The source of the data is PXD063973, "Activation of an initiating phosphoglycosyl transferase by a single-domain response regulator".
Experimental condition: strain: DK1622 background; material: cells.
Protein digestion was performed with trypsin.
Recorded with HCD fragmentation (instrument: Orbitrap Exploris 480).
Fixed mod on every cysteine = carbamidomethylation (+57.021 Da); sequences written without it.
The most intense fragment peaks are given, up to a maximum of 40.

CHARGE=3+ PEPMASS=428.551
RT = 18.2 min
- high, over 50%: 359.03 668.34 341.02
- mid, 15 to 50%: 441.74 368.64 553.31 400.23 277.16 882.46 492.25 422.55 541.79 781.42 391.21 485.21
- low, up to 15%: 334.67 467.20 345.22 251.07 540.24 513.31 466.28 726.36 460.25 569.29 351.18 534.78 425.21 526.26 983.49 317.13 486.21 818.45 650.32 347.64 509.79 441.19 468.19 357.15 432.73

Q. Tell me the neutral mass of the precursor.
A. 1282.631 Da [(m/z − 1.00728) × 3].

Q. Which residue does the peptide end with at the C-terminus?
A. K, lysine.

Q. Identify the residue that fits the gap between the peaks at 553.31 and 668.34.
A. The separation is 115.03, consistent with aspartate (D) at residue mass 115.03.

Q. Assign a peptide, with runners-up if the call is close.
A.
1) QSWTLDSYRK	0.99

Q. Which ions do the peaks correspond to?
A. y3 at 466.28, y4 at 553.31, y4(2+) at 277.16, y5 at 668.34, y5(2+) at 334.67, y6 at 781.42, y6(2+) at 391.21, y7 at 882.46, y7(2+) at 441.74, y8(2+) at 534.78, y5-H2O at 650.32, y7-H2O(2+) at 432.73, y8-NH3(2+) at 526.26, y9-H2O(2+) at 569.29, b4-H2O at 485.21, precursor-H2O(3+) at 422.55

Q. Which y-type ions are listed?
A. y3, y4, y5, y6, y7 and y8.

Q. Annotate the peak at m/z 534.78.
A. Identity of m/z 534.78: y8(2+) - the last 8 residues (WTLDSYRK), charge 2+.